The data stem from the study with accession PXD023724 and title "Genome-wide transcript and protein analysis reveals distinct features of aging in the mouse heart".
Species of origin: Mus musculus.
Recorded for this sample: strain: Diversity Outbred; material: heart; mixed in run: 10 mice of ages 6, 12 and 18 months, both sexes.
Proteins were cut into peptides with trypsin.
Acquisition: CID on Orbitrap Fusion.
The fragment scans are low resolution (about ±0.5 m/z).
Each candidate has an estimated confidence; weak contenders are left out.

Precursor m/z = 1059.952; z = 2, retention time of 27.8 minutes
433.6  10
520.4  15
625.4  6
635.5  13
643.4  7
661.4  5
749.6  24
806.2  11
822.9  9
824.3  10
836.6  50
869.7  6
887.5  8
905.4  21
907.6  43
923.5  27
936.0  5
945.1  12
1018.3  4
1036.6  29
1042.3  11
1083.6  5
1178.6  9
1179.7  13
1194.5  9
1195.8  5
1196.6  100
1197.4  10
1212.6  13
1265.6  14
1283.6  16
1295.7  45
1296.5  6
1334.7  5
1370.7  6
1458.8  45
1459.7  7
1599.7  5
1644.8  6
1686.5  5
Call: TEDEGEYVC[Carbamidomethyl]EASNDSGK[TMT6plex] [0.99]
PTMs: carbamidomethylation on C9 and a TMT 6/10/11-plex tag on K17 | Calculated mass: 2117.8898 Da | Matched intensity: 92% | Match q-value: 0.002 | Protein match: Titin (Ttn, A2ASS6) | Protein positions: 4313-4329 | Protein's organism: Mus musculus | Order not fixed by the main ion series: T1-E2, G5-E6, G16-K17
Explained peaks: [(433.6, "y2+"), (520.4, "y3+"), (635.5, "y4+"), (643.4, "b6-H2O+"), (661.4, "b6+"), (749.6, "y5+"), (806.2, "b7-H2O+"), (822.9, "y13++"), (824.3, "b7+"), (836.6, "y6+"), (887.5, "y14++"), (905.4, "b8-H2O+"), (907.6, "y7+"), (923.5, "b8+"), (936.0, "y15-H2O++"), (945.1, "y15++"), (1036.6, "y8+"), (1083.6, "b9+"), (1178.6, "y9-H2O+"), (1179.7, "y9-NH3+"), (1194.5, "b10-H2O+"), (1196.6, "y9+"), (1212.6, "b10+"), (1265.6, "b11-H2O+"), (1283.6, "b11+"), (1295.7, "y10+"), (1296.5, "y10+ 13C"), (1370.7, "b12+"), (1458.8, "y11+"), (1459.7, "y11+ 13C"), (1599.7, "b14+"), (1644.8, "y13+")]